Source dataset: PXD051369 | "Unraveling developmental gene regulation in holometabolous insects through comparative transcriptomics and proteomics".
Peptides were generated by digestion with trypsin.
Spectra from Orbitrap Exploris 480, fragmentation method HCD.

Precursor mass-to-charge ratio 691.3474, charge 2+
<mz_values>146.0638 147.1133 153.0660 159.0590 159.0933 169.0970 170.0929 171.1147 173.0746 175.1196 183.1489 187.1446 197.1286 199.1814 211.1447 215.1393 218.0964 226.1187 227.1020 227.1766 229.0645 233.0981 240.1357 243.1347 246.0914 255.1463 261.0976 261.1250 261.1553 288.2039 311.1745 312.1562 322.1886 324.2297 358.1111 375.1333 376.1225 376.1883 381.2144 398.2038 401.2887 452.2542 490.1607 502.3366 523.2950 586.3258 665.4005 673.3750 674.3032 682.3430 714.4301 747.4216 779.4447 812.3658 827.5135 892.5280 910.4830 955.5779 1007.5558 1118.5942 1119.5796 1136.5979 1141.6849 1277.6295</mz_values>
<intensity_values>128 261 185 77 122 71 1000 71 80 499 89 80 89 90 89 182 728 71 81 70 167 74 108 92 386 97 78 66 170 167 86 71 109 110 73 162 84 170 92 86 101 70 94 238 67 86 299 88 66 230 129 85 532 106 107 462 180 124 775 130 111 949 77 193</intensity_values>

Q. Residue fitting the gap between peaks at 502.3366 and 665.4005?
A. The residue matching the gap of 163.0639 is tyrosine (Y), residue mass 163.0633.

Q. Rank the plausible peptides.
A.
1) NMEDLNYTIIR, 0.99

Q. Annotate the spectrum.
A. 175.1196 = y1, 288.2039 = y2, 401.2887 = y3, 502.3366 = y4, 665.4005 = y5, 779.4447 = y6, 892.5280 = y7, 1007.5558 = y8, 1136.5979 = y9, 246.0914 = b2, 375.1333 = b3, 490.1607 = b4, 1118.5942 = y9-H2O, 1119.5796 = y9-NH3, 229.0645 = b2-NH3, 358.1111 = b3-NH3, 218.0964 = a2, 682.3430 = p-H2O²⁺, 187.1446 = internal-TI-CO, 197.1286 = internal-TI-H2O, 199.1814 = internal-II-CO, 215.1393 = internal-TI, 227.1766 = internal-II

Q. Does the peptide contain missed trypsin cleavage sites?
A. Missed cleavages: none.

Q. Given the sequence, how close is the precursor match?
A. From the calculated m/z, 691.3427, an error of +6.9 ppm follows.

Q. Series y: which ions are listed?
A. y1, y2, y3, y4, y5, y6, y7, y8 and y9.